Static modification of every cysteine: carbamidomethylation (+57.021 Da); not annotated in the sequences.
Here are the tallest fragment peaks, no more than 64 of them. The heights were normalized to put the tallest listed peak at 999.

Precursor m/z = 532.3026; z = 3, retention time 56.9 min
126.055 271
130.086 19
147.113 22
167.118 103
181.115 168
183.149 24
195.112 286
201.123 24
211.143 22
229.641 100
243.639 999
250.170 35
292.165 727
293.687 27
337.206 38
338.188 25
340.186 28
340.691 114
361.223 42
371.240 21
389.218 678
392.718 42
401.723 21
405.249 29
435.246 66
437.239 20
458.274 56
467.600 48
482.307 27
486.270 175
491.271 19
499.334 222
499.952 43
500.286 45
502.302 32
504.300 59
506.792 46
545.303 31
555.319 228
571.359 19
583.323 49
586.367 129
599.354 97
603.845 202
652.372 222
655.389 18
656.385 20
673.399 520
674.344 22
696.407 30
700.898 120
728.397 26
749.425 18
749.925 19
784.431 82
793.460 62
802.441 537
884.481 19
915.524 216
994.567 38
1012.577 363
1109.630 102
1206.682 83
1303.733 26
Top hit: PPPPPPPLESSPRVK - confident, 99%
Modified residues: none | Elemental formula: C74H119N19O20 | Theoretical neutral mass: 1593.8879 Da | Share of listed intensity explained: 75% | Neutral mass: 1593.886 Da | Specificity: one end was not made by the enzyme | Order not shown by the fragments: P12-V14
Fragment ions: 292.165 = b(3), 389.218 = b(4), 802.441 = y(7), 673.399 = y(6), 1012.577 = y(9), 195.112 = b(2), 555.319 = y(10)^2+, 652.372 = y(12)^2+, 499.334 = y(4), 915.524 = y(8), 603.845 = y(11)^2+, 486.270 = b(5), 586.367 = y(5), 700.898 = y(13)^2+, 167.118 = a(2), 1109.630 = y(10), 599.354 = int PPPPPL, 1206.682 = y(11), 784.431 = y(7)-H2O, 793.460 = b(8), 458.274 = a(5), 583.323 = b(6), 467.600 = y(13)^3+, 506.792 = y(9)^2+, 500.286 = y(14)^3+ M+1, 499.952 = y(14)^3+, 392.718 = y(7)-H2O^2+, 361.223 = a(4), 337.206 = y(6)^2+, 994.567 = y(9)-H2O, 250.170 = y(4)^2+, 502.302 = int PPPPL, 405.249 = int PPPL, 340.186 = int PLE, 482.307 = y(4)-NH3, 293.687 = y(5)^2+, 1303.733 = y(12), 183.149 = int PL-CO, 147.113 = y(1), 211.143 = int PL, 401.723 = y(7)^2+, 437.239 = int PPLE, 130.086 = y(1)-NH3, 749.925 = y(14)^2+ M+1, 655.389 = y(6)-H2O, 749.425 = y(14)^2+

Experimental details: Protease for the digest: trypsin. Data were collected with HCD fragmentation on Orbitrap Exploris 480.